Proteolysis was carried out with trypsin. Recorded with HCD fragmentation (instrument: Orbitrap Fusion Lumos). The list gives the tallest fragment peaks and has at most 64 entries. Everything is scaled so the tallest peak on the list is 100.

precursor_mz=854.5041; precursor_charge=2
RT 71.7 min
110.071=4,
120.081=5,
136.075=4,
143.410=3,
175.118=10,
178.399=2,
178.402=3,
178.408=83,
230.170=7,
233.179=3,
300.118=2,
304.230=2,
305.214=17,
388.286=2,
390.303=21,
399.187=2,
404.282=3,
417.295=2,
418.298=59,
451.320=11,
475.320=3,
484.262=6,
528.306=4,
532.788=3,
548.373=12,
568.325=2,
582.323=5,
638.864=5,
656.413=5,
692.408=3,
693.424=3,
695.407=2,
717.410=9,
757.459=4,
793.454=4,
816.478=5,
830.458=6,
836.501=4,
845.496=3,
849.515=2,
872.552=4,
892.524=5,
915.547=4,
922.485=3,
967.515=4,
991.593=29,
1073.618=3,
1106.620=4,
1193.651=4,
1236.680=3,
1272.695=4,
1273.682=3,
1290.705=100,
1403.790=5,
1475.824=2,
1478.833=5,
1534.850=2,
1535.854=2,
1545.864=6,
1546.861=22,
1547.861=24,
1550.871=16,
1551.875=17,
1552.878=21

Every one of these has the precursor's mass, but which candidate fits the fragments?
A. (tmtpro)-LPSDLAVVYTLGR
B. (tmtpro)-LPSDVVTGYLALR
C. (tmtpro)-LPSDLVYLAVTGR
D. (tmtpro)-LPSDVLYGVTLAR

(tmtpro)-LPSDVVTGYLALR, listed as B. Matching the b and y ions to the spectrum gives 7 for A, 14 for B, 7 for C and 9 for D.

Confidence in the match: very strong, 99%
Explained peaks: {"136.075": "Imm-Y", "175.118": "y1", "300.118": "internal-PSD", "305.214": "whole tag", "390.303": "a1", "399.187": "internal-PSDV", "418.298": "b1", "692.408": "y6", "717.410": "b4", "793.454": "y7", "816.478": "b5", "845.496": "precursor-H2O²⁺", "892.524": "y8", "915.547": "b6", "991.593": "y9", "1073.618": "b8", "1106.620": "y10", "1193.651": "y11", "1236.680": "b9", "1272.695": "y12-H2O", "1273.682": "y12-NH3", "1290.705": "y12"}